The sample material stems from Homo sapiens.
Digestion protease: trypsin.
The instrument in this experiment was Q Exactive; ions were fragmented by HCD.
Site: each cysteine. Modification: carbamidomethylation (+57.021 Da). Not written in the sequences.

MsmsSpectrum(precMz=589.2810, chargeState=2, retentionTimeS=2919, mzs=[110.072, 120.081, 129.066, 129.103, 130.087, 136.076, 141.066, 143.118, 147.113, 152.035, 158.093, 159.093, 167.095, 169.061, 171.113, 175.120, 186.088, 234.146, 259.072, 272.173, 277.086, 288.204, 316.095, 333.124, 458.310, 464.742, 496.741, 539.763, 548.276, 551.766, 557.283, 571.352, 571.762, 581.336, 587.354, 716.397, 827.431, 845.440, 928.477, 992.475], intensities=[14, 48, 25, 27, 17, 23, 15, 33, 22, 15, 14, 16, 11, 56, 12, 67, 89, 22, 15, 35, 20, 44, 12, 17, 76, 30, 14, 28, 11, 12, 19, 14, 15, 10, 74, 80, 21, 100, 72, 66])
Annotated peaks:
| m/z | ion |
|---|---|
| 845.44 | y7 |
| 186.09 | b2 |
| 716.40 | y6 |
| 458.31 | y4 |
| 587.35 | y5 |
| 928.48 | y8-CH4SO |
| 175.12 | y1 |
| 992.48 | y8 |
| 169.06 | b2-NH3 |
| 288.20 | y2 |
| 143.12 | int. GI-CO |
| 464.74 | y8-CH4SO^2 |
| 827.43 | y7-H2O |
| 277.09 | int. M(+15.99)E |
| 557.28 | parent-CH4SO^2 |
| 333.12 | b3 |
| 158.09 | a2 |
| 496.74 | y8^2 |
| 551.77 | y9-H2O^2 |
| 171.11 | int. GI |
| 316.10 | b3-NH3 |
Call: GQM(+15.99)EEEGILR
Confidence in the match: 0.99
Calculated mass: 1176.5445 Da | Share of listed intensity explained: 71% | Backbone bonds with an ion: 7 of 9 | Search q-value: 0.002 | Termini: one end was not made by the enzyme | Order not fixed by the main ion series: G1-Q2, G7-I8